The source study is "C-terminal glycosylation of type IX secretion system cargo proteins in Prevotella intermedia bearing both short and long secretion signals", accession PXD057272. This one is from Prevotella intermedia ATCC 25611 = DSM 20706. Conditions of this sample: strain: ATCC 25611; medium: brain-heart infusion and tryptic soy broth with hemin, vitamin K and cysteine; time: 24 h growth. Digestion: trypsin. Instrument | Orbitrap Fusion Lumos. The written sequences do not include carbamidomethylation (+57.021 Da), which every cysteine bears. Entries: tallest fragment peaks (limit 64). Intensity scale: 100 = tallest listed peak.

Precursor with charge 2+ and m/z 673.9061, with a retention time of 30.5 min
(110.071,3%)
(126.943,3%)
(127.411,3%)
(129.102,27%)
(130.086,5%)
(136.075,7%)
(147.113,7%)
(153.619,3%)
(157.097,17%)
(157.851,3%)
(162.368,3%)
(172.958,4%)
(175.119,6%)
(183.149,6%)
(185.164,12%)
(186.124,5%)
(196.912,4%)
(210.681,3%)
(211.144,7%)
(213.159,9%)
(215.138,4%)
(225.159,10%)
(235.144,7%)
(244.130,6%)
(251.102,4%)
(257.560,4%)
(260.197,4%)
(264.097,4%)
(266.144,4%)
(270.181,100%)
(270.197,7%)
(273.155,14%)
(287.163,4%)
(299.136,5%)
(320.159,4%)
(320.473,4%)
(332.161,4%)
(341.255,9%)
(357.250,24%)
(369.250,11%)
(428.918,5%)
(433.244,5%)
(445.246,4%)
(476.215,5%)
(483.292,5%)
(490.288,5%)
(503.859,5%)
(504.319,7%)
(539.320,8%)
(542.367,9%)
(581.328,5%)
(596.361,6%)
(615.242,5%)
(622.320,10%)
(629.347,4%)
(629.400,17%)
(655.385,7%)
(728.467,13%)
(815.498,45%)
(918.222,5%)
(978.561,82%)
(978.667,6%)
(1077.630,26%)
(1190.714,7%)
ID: GVLVYSVSGKPIK
Probability: 0.99
Modifications: none; Theoretical neutral mass: 1345.7969 Da; Share of listed intensity explained: 72%; Bond coverage: 10 of 12; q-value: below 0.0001; Observed mass: 1345.798 Da; Stretches of unproven order: G1-V2, G9-K10
What each peak is:
mz,ion
129.102,a_2
130.086,y_1-NH3
136.075,immonium Y
147.113,y_1
157.097,b_2
183.149,internal PI-CO
185.164,internal VL-CO
186.124,internal GK
211.144,internal PI
213.159,internal VL
244.130,internal VSG
251.102,internal YS
260.197,y_2
270.181,b_3
273.155,internal SGK
341.255,a_4
357.250,y_3
369.250,b_4
539.320,y_10^2+
542.367,y_5
629.400,y_6
728.467,y_7
815.498,y_8
978.561,y_9
1077.630,y_10
1190.714,y_11